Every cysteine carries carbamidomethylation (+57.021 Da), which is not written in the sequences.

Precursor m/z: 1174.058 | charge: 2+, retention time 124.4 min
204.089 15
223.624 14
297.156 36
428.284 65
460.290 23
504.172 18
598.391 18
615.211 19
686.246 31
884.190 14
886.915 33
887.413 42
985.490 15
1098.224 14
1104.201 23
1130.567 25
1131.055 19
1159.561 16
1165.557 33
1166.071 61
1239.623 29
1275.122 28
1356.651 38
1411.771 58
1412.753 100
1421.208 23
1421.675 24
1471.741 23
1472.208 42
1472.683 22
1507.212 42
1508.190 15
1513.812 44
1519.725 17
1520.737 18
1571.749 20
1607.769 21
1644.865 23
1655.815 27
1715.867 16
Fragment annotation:
- 428.28: y4
- 598.39: y6
- 1412.75: y14
- 1513.81: y15
- 1644.87: y16
- 1715.87: y17
- 504.17: b4
- 615.21: b5-17
- 686.25: b6-17
- 1165.56: prec-17^2
Suggested sequence: QDMEQAMTPSEMAN[Deamidated]ALGLPALK
Confidence in the match: moderate, 70%
Close rivals: QDMEQAMTPSEMANALGLPALK picked at isotope +1 (very weak, 5%)
The extra dalton could be deamidation or an isotope peak.

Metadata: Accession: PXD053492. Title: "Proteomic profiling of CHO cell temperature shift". Sample species: Cricetulus griseus. The sample: strain: CHO-K1 (monoclonal antibody producing); material: cells; medium: SFM-II; treatment: temperature shift to 31 °C. Digestion of the proteins employed trypsin. Acquired on Orbitrap Eclipse with HCD.